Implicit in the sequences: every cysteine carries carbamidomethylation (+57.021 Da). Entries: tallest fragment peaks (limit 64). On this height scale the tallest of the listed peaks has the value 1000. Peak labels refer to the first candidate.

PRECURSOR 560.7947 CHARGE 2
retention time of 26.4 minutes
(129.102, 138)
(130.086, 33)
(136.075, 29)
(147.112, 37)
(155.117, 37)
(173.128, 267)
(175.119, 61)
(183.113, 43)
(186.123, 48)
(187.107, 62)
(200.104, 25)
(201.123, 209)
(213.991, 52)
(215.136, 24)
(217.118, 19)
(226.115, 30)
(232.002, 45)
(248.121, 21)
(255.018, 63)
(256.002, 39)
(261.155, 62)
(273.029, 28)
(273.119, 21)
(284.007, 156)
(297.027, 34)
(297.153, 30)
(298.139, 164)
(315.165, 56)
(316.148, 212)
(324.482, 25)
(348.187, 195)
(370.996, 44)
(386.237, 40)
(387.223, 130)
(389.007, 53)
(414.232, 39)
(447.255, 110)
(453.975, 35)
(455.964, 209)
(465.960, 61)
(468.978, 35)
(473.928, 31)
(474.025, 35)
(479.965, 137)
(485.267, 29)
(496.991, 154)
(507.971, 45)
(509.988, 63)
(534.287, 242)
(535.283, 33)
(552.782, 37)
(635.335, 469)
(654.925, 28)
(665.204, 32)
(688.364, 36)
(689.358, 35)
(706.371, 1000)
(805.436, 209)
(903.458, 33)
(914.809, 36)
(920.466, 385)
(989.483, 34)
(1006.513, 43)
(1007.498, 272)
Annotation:
mz,ion
129.102,y1-H2O
130.086,y1-NH3
147.112,y1
173.128,a2
183.113,b2-H2O
187.107,int SV
201.123,b2
261.155,y2
298.139,b3-H2O
316.148,b3
348.187,y3
447.255,y4
534.287,y5
635.335,y6
688.364,y7-H2O
706.371,y7
805.436,y8
920.466,y9
989.483,y10-H2O
1007.498,y10
Putative peptide: LSN[+0.9840]VATSVSNK, almost certain, 99%
Modifications: deamidation on N3
Molecular formula: C46H81N13O19
Monoisotopic mass: 1119.5772 Da
Precursor mass error: -2.1 ppm
Intensity explained: 65%
Protein: Vesicular inhibitory amino acid transporter (SLC32A1, Q9H598)
Residues: 9-19
Observed mass: 1119.575 Da

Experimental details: The sample was obtained from Homo sapiens. Peptides were generated by digestion with trypsin. Fragmentation type: HCD.